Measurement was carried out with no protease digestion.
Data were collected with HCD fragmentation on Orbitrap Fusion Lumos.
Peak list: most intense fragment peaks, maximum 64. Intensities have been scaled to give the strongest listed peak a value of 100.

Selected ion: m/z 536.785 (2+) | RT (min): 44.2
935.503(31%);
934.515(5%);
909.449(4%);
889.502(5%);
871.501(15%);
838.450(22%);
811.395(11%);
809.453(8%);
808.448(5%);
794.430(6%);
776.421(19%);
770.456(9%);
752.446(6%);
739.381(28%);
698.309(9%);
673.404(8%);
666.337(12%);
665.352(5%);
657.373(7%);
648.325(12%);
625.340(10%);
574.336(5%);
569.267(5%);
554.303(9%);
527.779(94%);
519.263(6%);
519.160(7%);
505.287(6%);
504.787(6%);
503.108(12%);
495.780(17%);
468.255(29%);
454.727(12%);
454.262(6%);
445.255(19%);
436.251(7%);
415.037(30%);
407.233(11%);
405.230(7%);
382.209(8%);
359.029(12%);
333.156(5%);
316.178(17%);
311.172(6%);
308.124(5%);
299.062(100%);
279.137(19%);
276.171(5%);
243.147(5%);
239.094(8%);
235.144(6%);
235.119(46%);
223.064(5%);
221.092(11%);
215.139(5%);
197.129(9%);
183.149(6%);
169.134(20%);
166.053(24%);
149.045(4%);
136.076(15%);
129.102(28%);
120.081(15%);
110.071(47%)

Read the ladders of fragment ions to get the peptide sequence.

At charge 2+, a precursor m/z of 536.785 gives a neutral mass of 1071.555 Da.

y ions read from the C-terminal end; the starting point is water plus a proton (19.018):
y1 166.053: +147.035 = M(+15.99)
y2 279.137: +113.084 = L/I
y3 407.233: +128.096 = K
y4 554.303: +147.070 = F
y5 625.340: +71.037 = A
y6 739.381: +114.041 = N
y7 838.450: +99.069 = V
y8 935.503: +97.053 = P
How far from the last y ion to MH+? 137.06 = H

b series, read from the N-terminus, starting from a proton (1.007):
b2 235.119: +234.112 = a gap, perhaps A + Y, or F + S, or H + P
b? 519.263: +284.144 = a gap, perhaps F + H, or Q + R
b? 666.337: +147.074 = F
b? 794.430: +128.093 = K
From the end of the b ladder to the whole peptide (MH+, less water): 260.12 = a gap, perhaps L/I + M(+15.99), or P + Y

The matched peptide is HPVNAFKLM[Oxidation], calculated mass 1071.554 Da. The masses do not tell L from I, so that choice is not read from the ladders.

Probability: 99%
Interpreted peaks: 166.053 = y1 | 279.137 = y2 | 407.233 = y3 | 554.303 = y4 | 625.340 = y5 | 739.381 = y6 | 838.450 = y7 | 935.503 = y8 | 468.255 = y8(2+) | 235.119 = b2 | 519.263 = b5 | 666.337 = b6 | 794.430 = b7 | 454.262 = b8(2+) | 215.139 = y2-CH4SO | 871.501 = y8-CH4SO | 316.178 = b3-H2O | 648.325 = b6-H2O | 776.421 = b7-H2O | 889.502 = b8-H2O | 445.255 = b8-H2O(2+) | 504.787 = p-CH4SO(2+) | 527.779 = p-H2O(2+) | 169.134 = int(PV-CO) | 197.129 = int(PV) | 276.171 = int(FK) | 311.172 = int(PVN) | 333.156 = int(NAF) | 382.209 = int(PVNA) | 657.373 = int(PVNAFK) | 110.071 = imm. H | 120.081 = imm. F | 505.287 = p-CH4SO(2+) 13C